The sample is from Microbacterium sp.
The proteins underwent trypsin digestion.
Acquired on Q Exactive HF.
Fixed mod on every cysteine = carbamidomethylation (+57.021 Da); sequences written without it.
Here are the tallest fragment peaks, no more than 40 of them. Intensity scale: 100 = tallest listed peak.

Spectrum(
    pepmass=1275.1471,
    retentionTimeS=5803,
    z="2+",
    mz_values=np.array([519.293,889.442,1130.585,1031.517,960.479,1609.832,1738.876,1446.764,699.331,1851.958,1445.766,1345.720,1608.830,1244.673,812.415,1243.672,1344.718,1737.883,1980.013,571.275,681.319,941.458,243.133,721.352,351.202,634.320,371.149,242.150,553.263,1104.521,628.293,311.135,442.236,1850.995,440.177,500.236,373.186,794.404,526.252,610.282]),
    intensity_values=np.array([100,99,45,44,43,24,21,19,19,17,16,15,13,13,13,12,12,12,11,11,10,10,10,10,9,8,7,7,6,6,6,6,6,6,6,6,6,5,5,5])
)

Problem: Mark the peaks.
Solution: 242.150 (b3) | 243.133 (int. LE) | 351.202 (y3) | 373.186 (int. PAGF) | 500.236 (b5) | 519.293 (y5) | 553.263 (b6-H2O) | 571.275 (b6) | 610.282 (b7-H2O) | 628.293 (b7) | 634.320 (y6) | 681.319 (b8-H2O) | 699.331 (b8) | 721.352 (y7) | 794.404 (b9-H2O) | 812.415 (b9) | 889.442 (y9) | 941.458 (b10) | 960.479 (y10) | 1031.517 (y11) | 1104.521 (b11) | 1130.585 (y12) | 1243.672 (y13) | 1244.673 (y13 13C) | 1344.718 (y14) | 1345.720 (y14 13C) | 1445.766 (y15) | 1446.764 (y15 13C) | 1608.830 (y16) | 1609.832 (y16 13C) | 1737.883 (y17) | 1738.876 (y17 13C)

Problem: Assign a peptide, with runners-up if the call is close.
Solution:
- GALEEAGALEYTTIVAAPASDPAGFK, 99%